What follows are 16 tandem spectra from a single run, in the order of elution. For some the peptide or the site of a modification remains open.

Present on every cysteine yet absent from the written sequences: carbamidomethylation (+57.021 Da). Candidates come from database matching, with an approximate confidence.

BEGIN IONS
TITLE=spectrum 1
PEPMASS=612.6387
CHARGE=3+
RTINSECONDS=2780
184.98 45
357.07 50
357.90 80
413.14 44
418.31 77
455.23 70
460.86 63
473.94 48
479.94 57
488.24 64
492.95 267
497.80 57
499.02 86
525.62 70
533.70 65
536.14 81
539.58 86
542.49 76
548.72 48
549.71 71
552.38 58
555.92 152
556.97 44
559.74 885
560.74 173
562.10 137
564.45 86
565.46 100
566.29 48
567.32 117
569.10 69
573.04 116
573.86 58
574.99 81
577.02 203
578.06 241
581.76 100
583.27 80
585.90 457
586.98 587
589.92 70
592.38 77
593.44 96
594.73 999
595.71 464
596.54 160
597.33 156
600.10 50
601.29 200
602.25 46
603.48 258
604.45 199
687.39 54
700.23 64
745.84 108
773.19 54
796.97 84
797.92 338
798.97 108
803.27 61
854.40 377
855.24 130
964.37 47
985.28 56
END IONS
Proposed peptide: KISWISHPDGPAENER
Match probability: 0.90
Chemical formula: C80H122N24O26
Backbone bonds with an ion: 4 of 15
Source protein: Peptidase S1 domain-containing protein (PMACD_LOCUS12247, A0A821VPJ1)
Observed mass: 1834.894 Da
Identified fragments:
418.31 y3+
492.95 y9++
797.92 y14++
854.40 y15++

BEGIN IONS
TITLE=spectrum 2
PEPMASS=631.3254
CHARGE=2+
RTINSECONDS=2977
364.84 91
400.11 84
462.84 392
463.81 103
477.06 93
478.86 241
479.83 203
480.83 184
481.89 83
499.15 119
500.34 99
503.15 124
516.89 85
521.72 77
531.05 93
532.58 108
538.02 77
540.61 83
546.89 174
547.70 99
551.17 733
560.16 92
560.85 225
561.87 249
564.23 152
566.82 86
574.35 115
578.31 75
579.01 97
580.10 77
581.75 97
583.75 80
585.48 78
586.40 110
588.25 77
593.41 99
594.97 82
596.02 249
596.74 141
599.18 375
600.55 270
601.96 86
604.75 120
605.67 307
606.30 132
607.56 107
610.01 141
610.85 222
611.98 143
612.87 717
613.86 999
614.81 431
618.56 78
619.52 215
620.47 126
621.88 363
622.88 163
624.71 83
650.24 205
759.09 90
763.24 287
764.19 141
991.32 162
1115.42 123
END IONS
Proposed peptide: AAQEVLM(ox)ENIK
Match probability: 0.99
Chemical formula: C53H92N14O19S
Backbone bonds with an ion: 7 of 10
Observed mass: 1260.636 Da
Identified fragments:
400.11 b4+
499.15 b5+
503.15 y4+
560.16 y9++
621.88 precursor-H2O++
650.24 y5+
759.09 b7+
763.24 y6+
764.19 y6+ isotope
991.32 y8+
1115.42 b10+

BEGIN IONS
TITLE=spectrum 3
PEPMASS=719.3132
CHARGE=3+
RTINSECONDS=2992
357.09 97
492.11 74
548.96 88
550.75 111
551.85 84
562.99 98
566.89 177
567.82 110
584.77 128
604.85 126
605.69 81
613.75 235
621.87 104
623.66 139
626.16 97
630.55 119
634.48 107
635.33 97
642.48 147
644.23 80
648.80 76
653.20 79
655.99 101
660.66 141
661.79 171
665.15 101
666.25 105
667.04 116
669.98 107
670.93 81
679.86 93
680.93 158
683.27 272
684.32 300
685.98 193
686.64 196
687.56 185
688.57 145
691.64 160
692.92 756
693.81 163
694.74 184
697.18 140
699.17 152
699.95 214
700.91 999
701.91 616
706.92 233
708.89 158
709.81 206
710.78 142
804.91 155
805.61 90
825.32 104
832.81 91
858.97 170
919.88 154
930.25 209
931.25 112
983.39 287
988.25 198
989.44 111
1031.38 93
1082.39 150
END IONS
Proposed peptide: SNENRDVDTHYYDLDGSR
Match probability: 0.90
Chemical formula: C88H130N28O36
Backbone bonds with an ion: 5 of 17
Source protein: Uncharacterized protein (A0A220K8L8)
Observed mass: 2154.918 Da
Identified fragments:
584.77 b10++
613.75 y10++
666.25 b11++
805.61 b13++
825.32 y7+
930.25 b8+
931.25 b8+ isotope
988.25 y8+
989.44 y8+ isotope
1031.38 b9+

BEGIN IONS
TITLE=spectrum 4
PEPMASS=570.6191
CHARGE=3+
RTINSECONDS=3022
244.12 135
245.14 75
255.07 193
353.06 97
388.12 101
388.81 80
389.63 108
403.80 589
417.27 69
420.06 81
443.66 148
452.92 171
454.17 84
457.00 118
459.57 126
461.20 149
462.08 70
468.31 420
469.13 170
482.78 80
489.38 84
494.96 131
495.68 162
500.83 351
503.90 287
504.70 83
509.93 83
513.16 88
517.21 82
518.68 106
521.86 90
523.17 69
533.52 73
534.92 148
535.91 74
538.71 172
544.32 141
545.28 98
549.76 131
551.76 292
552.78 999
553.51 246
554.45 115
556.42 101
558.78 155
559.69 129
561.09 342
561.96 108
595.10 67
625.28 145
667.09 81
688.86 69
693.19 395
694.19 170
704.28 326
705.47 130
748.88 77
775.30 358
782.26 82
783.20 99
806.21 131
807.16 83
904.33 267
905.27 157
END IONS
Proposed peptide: HVGDLGNIEAQDGGVTK
Match probability: 0.99
Chemical formula: C71H116N22O27
Backbone bonds with an ion: 6 of 16
Observed mass: 1708.835 Da
Identified fragments:
388.12 y8++
403.80 b8++
452.92 y9++
461.20 y5+
468.31 b9++
503.90 b10++
561.09 b6-H2O+
561.96 b6-H2O+ isotope
625.28 b12++
693.19 b7+
694.19 b7+ isotope
704.28 y7+
705.47 y7+ isotope
775.30 y8+
782.26 b16++
904.33 y9+
905.27 y9+ isotope

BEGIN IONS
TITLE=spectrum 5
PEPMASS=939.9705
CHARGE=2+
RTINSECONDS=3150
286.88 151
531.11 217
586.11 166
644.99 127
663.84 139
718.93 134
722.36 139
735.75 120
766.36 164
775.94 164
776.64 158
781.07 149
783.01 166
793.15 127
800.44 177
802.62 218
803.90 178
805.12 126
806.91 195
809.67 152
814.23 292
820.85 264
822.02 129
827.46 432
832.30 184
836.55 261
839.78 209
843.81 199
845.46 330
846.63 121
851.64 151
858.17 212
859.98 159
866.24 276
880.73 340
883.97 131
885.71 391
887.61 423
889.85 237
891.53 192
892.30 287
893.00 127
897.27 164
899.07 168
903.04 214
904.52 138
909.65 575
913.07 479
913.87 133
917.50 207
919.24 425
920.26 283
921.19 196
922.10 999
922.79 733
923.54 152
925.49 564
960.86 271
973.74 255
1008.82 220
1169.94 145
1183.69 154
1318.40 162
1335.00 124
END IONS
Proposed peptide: FKGTVEAADGCLVVNGNK
Match probability: 0.90
Chemical formula: C80H131N23O27S
Backbone bonds with an ion: 3 of 17
Observed mass: 1877.926 Da
Identified fragments:
531.11 y5+
866.24 y17++
919.24 b9+
920.26 b9+ isotope

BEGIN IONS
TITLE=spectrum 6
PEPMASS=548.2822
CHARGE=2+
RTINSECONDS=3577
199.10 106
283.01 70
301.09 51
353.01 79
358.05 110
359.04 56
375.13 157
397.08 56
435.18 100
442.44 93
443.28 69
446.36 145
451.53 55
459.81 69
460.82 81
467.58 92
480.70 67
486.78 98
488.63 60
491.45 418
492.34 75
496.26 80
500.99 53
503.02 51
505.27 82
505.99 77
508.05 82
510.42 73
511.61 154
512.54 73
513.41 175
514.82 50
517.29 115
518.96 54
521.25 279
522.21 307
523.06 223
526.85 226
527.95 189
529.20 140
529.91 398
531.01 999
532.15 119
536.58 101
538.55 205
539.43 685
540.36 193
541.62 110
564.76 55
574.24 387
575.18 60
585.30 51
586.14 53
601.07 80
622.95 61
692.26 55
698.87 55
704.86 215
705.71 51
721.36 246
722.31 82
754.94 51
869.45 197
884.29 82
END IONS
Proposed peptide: NPYFGATIGR
Match probability: 0.99
Chemical formula: C50H74N14O14
Backbone bonds with an ion: 6 of 9
Observed mass: 1094.550 Da
Identified fragments:
358.05 b3-NH3+
375.13 b3+
446.36 y4+
491.45 y9++
505.27 b4-NH3+
517.29 y5+
522.21 b4+
539.43 precursor-H2O++
574.24 y6+
575.18 y6+ isotope
721.36 y7+
722.31 y7+ isotope
884.29 y8+

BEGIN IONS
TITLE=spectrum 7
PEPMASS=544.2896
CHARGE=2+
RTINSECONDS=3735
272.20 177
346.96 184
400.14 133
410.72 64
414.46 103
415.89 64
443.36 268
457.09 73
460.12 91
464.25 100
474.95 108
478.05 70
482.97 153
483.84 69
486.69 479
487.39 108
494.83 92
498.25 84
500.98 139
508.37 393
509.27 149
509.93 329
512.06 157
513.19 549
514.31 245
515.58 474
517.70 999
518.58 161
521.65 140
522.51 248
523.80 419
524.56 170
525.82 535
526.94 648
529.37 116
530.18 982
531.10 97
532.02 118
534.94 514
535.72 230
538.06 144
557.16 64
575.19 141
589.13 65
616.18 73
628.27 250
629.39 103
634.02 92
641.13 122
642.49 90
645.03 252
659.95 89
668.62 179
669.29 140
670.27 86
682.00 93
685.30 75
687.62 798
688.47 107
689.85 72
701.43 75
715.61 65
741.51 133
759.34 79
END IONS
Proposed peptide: SITGTDLAGPR
Match probability: 0.90
Chemical formula: C45H78N14O17
Backbone bonds with an ion: 5 of 10
Source protein: Transmembrane protein 151B (PIBRA_LOCUS10752, A0A9P0TLT3)
Observed mass: 1086.565 Da
Identified fragments:
272.20 y2+
400.14 y4+
460.12 b5+
513.19 y5+
514.31 y5+ isotope
534.94 precursor-H2O++
557.16 b6-H2O+
575.19 b6+
628.27 y6+
629.39 y6+ isotope
759.34 b8+

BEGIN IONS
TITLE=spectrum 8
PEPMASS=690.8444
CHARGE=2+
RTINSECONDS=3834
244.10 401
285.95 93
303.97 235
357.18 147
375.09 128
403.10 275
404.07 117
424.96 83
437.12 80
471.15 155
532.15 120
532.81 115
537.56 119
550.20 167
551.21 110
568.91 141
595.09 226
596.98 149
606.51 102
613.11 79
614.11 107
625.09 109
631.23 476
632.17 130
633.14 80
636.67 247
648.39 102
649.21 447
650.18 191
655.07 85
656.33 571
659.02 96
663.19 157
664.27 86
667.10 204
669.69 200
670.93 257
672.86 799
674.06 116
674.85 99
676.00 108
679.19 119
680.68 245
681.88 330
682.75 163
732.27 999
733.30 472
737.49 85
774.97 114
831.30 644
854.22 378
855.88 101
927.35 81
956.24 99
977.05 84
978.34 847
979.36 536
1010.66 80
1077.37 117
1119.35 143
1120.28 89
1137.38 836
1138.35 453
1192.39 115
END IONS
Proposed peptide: TSDVFVTCNLPK
Match probability: 0.99
Chemical formula: C60H97N15O20S
Backbone bonds with an ion: 9 of 11
Source protein: Uncharacterized protein (PMACD_LOCUS2267, A0A821N194)
Observed mass: 1379.674 Da
Identified fragments:
244.10 y2+
285.95 b3-H2O+
303.97 b3+
357.18 y3+
375.09 a4+
403.10 b4+
471.15 y4+
532.15 b5-H2O+
550.20 b5+
596.98 y10++
613.11 y5-H2O+
631.23 y5+
632.17 y5+ isotope
649.21 b6+
650.18 b6+ isotope
681.88 precursor-H2O++
732.27 y6+
733.30 y6+ isotope
831.30 y7+
978.34 y8+
979.36 y8+ isotope
1077.37 y9+
1119.35 b10-H2O+
1120.28 b10-H2O+ isotope
1137.38 b10+
1138.35 b10+ isotope
1192.39 y10+

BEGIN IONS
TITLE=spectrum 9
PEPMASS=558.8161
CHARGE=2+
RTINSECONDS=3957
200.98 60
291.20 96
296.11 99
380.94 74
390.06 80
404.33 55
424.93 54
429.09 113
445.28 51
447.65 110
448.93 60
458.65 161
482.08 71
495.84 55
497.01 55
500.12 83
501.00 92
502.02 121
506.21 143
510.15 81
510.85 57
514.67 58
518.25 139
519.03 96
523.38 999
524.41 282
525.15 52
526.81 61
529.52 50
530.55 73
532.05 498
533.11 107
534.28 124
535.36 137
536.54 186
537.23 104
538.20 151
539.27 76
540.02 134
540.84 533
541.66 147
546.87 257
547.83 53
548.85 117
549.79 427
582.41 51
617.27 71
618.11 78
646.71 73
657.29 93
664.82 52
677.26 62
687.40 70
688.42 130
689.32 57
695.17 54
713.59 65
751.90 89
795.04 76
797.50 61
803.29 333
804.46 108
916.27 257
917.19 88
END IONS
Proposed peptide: LSIDAVNLSGK
Match probability: 0.99
Chemical formula: C48H85N13O17
Backbone bonds with an ion: 7 of 10
Observed mass: 1115.618 Da
Identified fragments:
200.98 b2+
291.20 y3+
296.11 b3-H2O+
404.33 y4+
429.09 b4+
458.65 y9++
482.08 b5-H2O+
500.12 b5+
518.25 y5+
549.79 precursor-H2O++
617.27 y6+
688.42 y7+
689.32 y7+ isotope
695.17 b7-H2O+
803.29 y8+
804.46 y8+ isotope
916.27 y9+
917.19 y9+ isotope

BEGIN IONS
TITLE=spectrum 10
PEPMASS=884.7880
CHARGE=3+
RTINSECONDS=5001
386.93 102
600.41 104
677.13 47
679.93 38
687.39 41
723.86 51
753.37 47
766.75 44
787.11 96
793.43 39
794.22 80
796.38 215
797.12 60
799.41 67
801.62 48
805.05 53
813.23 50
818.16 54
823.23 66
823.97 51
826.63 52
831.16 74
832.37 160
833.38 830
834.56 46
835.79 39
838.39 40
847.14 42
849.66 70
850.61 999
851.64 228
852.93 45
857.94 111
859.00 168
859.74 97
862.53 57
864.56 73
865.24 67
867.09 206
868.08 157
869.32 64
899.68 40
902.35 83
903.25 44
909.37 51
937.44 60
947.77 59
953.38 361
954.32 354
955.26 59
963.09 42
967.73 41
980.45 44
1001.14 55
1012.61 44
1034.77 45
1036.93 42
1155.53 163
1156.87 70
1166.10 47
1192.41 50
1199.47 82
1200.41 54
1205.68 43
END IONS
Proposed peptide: NEVPLTSLVPAAGGM(ox)PSIASGSPINEK
Match probability: 0.90
Chemical formula: C114H190N30O40S
Backbone bonds with an ion: 5 of 26
Observed mass: 2651.342 Da
Identified fragments:
600.41 y12++ or y5+
687.39 y6+
813.23 y8-H2O+
850.61 y18++
867.09 b18-H2O++
902.35 y9+
903.25 y9+ isotope
953.38 b9+
1155.53 y24++
1199.47 y12+
1200.41 y12+ isotope

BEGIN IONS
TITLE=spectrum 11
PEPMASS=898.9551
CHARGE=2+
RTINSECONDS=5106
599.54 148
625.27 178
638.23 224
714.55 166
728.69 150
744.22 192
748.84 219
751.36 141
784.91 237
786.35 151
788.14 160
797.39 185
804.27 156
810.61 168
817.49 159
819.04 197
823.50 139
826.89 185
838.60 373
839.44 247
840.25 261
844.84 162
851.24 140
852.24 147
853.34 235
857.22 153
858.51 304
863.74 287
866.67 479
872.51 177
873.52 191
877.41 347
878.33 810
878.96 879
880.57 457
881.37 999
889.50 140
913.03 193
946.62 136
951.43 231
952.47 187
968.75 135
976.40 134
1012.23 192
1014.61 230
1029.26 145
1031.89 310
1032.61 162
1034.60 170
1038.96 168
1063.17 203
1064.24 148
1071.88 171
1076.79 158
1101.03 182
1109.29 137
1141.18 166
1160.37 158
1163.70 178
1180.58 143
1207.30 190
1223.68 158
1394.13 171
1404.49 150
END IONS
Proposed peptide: VFEDQNLLSIYDVNK
Match probability: 0.90
Chemical formula: C81H125N19O27
Backbone bonds with an ion: 4 of 14
Source protein: Uncharacterized protein (PMACD_LOCUS5601, A0A821R710)
Observed mass: 1795.896 Da
Identified fragments:
638.23 y5+
751.36 y6+
838.60 y7+
839.44 y7+ isotope
951.43 y8+

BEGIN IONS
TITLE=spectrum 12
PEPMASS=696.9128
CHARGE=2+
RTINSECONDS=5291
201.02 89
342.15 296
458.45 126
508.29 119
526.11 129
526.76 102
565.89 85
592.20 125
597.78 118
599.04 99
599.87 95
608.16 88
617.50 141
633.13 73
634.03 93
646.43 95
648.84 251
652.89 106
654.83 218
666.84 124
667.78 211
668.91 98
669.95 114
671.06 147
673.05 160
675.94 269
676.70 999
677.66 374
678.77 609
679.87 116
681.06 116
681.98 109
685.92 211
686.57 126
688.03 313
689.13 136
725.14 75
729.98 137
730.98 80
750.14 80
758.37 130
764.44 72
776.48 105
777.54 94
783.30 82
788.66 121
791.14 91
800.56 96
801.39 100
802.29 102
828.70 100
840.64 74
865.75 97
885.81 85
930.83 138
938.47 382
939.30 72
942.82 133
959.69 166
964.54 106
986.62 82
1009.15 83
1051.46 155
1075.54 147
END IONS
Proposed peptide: DLLIHLASLVNGK
Match probability: 0.99
Chemical formula: C63H109N17O18
Backbone bonds with an ion: 5 of 12
Source protein: Uncharacterized protein (PIBRA_LOCUS11085, A0A9P0TTM9)
Observed mass: 1391.811 Da
Identified fragments:
201.02 a2+
342.15 b3+
592.20 b5+
688.03 precursor-H2O++
758.37 b7-H2O+
776.48 b7+
801.39 y8+
938.47 y9+
939.30 y9+ isotope
1051.46 y10+
1075.54 b10+

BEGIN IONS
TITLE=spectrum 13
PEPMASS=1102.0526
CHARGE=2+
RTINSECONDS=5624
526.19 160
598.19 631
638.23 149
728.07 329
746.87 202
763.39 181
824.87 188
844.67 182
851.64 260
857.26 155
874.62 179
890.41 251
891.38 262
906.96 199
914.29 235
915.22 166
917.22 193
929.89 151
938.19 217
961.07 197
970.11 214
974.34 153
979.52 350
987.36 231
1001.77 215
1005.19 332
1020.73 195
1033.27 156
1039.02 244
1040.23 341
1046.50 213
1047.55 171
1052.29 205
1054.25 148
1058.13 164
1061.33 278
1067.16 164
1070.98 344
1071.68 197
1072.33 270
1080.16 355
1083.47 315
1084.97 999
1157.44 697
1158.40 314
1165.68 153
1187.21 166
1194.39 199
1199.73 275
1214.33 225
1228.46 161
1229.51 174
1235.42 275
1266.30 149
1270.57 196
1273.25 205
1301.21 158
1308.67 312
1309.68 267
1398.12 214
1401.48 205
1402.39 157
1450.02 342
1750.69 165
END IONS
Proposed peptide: IGIIGGSGFDEPGLFENPVER
Match probability: 0.90
Chemical formula: C99H151N25O32
Backbone bonds with an ion: 5 of 20
Observed mass: 2202.091 Da
Identified fragments:
598.19 b7+
890.41 y7+
917.22 b10+
1046.50 b11+
1047.55 b11+ isotope
1157.44 y10+
1158.40 y10+ isotope
1401.48 y12+
1402.39 y12+ isotope

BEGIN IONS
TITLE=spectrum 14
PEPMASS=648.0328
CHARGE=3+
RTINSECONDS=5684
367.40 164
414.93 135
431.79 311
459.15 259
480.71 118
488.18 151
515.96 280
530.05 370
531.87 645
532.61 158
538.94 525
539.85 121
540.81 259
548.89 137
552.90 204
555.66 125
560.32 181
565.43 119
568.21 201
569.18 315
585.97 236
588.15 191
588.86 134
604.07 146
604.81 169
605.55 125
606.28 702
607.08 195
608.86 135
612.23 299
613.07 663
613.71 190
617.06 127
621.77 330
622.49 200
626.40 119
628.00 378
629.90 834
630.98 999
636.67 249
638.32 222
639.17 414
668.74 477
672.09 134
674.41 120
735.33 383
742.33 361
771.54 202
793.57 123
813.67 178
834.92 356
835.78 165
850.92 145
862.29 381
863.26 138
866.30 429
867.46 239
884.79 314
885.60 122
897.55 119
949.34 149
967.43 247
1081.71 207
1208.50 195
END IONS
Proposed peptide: AGLGALNGLVTLQQFNAVR
Match probability: 0.90
Chemical formula: C86H144N26O25
Backbone bonds with an ion: 9 of 18
Source protein: DUF4795 domain-containing protein (PIBRA_LOCUS136, A0A9P0SEK8)
Observed mass: 1941.077 Da
Identified fragments:
431.79 y7++
459.15 y4+
488.18 y8++
531.87 b12-H2O++
538.94 y9++
540.81 b12++
588.15 y10++ or y5-H2O+
604.81 b13++
606.28 y5+
607.08 y5+ isotope
668.74 b14++
742.33 b15++
834.92 b17++
850.92 y16++
862.29 y7+
863.26 y7+ isotope
866.30 b10+
867.46 b10+ isotope
884.79 b18++
967.43 b11+
1208.50 b13+

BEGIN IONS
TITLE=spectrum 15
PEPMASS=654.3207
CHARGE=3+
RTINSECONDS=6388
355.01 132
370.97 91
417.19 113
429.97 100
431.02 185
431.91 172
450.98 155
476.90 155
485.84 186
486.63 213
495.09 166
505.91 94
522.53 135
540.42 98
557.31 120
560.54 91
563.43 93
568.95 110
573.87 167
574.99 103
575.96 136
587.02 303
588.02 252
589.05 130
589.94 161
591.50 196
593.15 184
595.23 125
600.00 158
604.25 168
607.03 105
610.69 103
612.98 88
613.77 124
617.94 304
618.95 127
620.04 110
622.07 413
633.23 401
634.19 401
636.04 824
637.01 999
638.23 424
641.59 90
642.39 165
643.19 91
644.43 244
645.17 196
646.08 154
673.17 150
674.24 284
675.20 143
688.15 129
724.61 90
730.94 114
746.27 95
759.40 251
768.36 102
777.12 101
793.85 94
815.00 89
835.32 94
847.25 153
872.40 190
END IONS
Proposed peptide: AEDLTTDIIAMLSPEGER
Match probability: 0.60
Could also be: something unlisted (0.40)
Observed mass: 1959.940 Da
Identified fragments:
522.53 b10++
644.43 b12++
674.24 y6+
675.20 y6+ isotope
746.27 b7+

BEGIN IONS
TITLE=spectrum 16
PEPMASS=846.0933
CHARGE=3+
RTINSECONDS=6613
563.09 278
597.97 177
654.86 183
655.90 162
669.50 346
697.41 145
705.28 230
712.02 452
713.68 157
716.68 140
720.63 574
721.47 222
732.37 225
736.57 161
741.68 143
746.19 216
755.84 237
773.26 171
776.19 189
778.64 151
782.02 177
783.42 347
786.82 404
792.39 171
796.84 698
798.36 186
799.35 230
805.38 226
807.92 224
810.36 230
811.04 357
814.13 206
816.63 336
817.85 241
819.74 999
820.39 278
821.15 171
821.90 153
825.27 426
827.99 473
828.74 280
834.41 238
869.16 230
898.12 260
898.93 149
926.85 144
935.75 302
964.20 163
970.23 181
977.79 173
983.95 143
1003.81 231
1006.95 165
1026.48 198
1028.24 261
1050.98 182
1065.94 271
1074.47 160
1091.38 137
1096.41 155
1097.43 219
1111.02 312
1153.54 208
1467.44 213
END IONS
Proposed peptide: AVADTILDVQAPSWYDDILQFR
Match probability: 0.90
Chemical formula: C116H174N28O36
Backbone bonds with an ion: 8 of 21
Observed mass: 2535.258 Da
Identified fragments:
563.09 y4+
597.97 b12++
720.63 y11++
755.84 y12++
773.26 y6-H2O+
799.35 b8+
819.74 y13++
869.16 y14++
898.12 b9+
898.93 b9+ isotope
926.85 y15++
1026.48 b10+
1097.43 b11+
1467.44 b14+

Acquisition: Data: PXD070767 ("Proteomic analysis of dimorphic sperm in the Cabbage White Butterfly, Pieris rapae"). The sample was prepared from Pieris rapae rapae. The sample: health: wild-caught adult male. Peptides were produced with trypsin as the protease. For these measurements the instrument was Orbitrap Fusion Lumos and fragmentation was done by CID. Low-resolution MS/MS; allow 0.5 m/z on fragment masses.